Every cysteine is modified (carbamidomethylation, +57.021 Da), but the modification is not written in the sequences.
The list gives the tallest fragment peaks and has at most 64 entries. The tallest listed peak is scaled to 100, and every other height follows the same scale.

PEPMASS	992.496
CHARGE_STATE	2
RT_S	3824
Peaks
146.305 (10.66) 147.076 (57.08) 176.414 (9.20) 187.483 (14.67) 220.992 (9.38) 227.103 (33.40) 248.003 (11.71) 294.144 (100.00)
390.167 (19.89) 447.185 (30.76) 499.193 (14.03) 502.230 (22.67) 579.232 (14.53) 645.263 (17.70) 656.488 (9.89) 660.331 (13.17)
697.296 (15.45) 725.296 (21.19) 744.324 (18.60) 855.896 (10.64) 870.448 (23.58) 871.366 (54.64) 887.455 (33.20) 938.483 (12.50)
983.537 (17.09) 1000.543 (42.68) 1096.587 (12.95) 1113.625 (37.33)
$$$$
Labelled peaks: 147.08 y1 +Q, 294.14 y2 +F, 645.26 y5 +YGM, 871.37 y7 +PE, 887.46 b8, 1000.54 b9 +I, 1113.63 b10 +I, 1096.59 b10-17, 227.10 internal PE, 390.17 internal PEY, 447.19 internal PEYG, 660.33 internal PSLFSQ, 725.30 internal PEYGMF
Candidate: LPSLFSQNIIPEYGMFQ
Conf.: 0.90
Next best: -
Modified residues: none; Molecular formula: C93H138N20O26S; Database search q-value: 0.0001; Source protein: A-kinase anchor protein 8-like (AKAP8L, Q9ULX6); Taxon: Homo sapiens; Precursor neutral mass: 1982.977 Da; Specificity: one end was not made by the enzyme

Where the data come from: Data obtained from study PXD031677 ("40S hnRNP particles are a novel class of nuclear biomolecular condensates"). The sample originates from Homo sapiens. The proteins had been digested by trypsin.